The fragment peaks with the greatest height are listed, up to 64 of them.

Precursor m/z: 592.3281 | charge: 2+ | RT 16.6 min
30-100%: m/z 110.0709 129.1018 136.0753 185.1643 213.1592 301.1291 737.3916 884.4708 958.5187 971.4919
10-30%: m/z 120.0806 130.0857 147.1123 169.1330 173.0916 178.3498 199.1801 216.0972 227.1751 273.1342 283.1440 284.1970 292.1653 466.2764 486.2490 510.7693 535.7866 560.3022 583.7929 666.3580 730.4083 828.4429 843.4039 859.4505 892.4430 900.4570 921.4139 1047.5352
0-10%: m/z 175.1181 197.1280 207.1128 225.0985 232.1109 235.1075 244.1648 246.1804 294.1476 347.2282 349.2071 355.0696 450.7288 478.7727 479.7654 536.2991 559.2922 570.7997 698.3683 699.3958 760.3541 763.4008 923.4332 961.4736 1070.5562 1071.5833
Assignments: 129.10 [y1-H2O], 130.09 [y1-NH3], 136.08 [imm. Y], 147.11 [y1], 185.16 [a2], 213.16 [b2], 284.20 [b3], 450.73 [y7²⁺], 466.28 [y3], 486.25 [y8²⁺], 535.79 [y9²⁺], 666.36 [y5], 737.39 [y6], 900.46 [y7], 971.49 [y8], 1070.56 [y9]
Hits: {"IVAYAAEYRK": "99%"}
Modified residues: none
Formula: C55H86N14O15
Matched intensity: 44%
Cleavages seen: 7 of 9
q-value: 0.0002
Neutral mass: 1182.642 Da
Residues whose order the peaks leave open: A6-E7, Y8-R9
Likely also present: HYSVSTYTVK [z=2] - 246.18 [y2], 301.13 [b2], 347.23 [y3], 698.37 [y6], 884.47 [y8], 1047.54 [y9]

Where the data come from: Species: Arabidopsis thaliana. Experimental condition: material: whole seedlings; time: 11 days old. Digested with trypsin. Instrument: Orbitrap Fusion Lumos (fragmentation by HCD).